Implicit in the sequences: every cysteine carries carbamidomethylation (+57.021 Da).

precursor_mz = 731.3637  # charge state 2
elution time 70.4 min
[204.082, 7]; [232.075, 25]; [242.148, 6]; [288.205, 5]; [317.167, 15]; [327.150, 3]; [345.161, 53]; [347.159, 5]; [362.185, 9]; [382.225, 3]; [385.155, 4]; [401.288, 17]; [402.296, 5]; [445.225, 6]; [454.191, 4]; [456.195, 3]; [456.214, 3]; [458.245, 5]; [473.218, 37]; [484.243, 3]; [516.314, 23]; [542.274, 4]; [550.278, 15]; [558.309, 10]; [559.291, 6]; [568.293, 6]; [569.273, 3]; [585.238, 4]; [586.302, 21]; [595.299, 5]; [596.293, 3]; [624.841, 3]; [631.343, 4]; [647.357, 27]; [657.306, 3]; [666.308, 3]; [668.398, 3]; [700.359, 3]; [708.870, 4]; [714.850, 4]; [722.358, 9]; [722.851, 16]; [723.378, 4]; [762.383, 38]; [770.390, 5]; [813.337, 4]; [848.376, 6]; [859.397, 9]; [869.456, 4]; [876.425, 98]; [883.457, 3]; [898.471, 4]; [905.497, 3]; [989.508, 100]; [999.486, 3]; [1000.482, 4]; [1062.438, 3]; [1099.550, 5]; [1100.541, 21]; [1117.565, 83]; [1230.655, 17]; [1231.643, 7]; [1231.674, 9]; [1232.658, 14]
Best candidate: CAIQLNDMDLIR
Confidence: near certain, 99%
Competing matches: none close
Mods: only the fixed ones
Chemical formula: C60H104N18O20S2
Mass error: +0.9 ppm
Share of listed intensity explained: 81%
Bond coverage: 9 of 11
Order not shown by the fragments: C1-A2, I11-R12
Fragment assignments: 989.508: y8+ | 876.425: y7+ | 1117.565: y9+ | 345.161: b3+ | 762.383: y6+ | 473.218: b4+ | 647.357: y5+ | 232.075: b2+ | 516.314: y4+ | 586.302: b5+ | 1100.541: y9-NH3+ | 401.288: y3+ | 1230.655: y10+ | 722.851: precursor-NH3++ | 550.278: y9-H2O++ | 317.167: a3+ | 558.309: a5+ | 859.397: y7-NH3+ | 722.358: precursor-H2O++ | 204.082: a2+ | 445.225: a4+ | 559.291: y9++ | 568.293: b5-H2O+ | 1099.550: y9-H2O+ | 288.205: y2+ | 456.195: b4-NH3+ | 569.273: b5-NH3+ | 327.150: b3-H2O+

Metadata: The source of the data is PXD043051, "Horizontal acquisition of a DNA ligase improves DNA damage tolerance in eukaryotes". Origin (species): Adineta vaga. Experimental condition: material: whole animal soluble protein extract. Protease for the digest: trypsin. For these measurements the instrument was timsTOF Pro.